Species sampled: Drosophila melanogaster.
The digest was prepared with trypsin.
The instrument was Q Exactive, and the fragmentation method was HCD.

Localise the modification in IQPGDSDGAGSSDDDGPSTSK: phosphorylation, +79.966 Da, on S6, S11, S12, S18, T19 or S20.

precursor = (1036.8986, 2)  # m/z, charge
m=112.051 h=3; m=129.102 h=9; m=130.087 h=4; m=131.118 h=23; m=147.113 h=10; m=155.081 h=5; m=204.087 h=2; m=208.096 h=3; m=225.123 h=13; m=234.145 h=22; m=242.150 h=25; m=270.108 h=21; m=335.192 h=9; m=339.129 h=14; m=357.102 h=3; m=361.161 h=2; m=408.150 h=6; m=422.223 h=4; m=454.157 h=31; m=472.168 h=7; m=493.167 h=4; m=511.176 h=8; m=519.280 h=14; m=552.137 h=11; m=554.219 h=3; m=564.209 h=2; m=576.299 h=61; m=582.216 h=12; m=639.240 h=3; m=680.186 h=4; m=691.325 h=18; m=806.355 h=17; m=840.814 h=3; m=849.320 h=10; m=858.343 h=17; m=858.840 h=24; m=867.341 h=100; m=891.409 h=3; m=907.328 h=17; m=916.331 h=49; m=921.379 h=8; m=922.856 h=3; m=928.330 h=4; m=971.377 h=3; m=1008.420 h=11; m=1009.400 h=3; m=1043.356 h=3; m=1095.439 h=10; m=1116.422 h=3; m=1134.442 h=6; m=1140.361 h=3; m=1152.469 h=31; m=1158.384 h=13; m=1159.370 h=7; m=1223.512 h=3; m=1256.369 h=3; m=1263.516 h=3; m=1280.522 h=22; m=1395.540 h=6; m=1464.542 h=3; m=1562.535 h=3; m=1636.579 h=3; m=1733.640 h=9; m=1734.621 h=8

The signal assigned to y11 at 1095.439, y12 at 1152.469 and y14 at 1280.522 is compatible with S6 and not with S11. Modification at S6 explains y10 at 1008.420, y12 at 1152.469 and y14 at 1280.522; modification at S12 does not. Evidence: y6 at 576.299, y12 at 1152.469 and y14 at 1280.522. Fits S6. Does not fit S18. Assigned site S6: IQPGDS(+79.97)DGAGSSDDDGPSTSK.

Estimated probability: 0.98
Fragment matches: y1-H2O 129.10 | y1-NH3 130.09 | y1 147.11 | int(PG) 155.08 | b2-NH3 225.12 | y2 234.15 | b2 242.15 | int(PGD) 270.11 | y3 335.19 | y4 422.22 | y5 519.28 | int(PGDS(+79.97)D) 552.14 | y6 576.30 | y7 691.33 | y8 806.36 | y19-H3PO4^2 867.34 | y19-H2O^2 907.33 | y19^2 916.33 | y9 921.38 | y10 1008.42 | y11 1095.44 | y12-H2O 1134.44 | y12 1152.47 | y13 1223.51 | y14-NH3 1263.52 | y14 1280.52 | y15 1395.54 | y16 1562.54 | y18 1734.62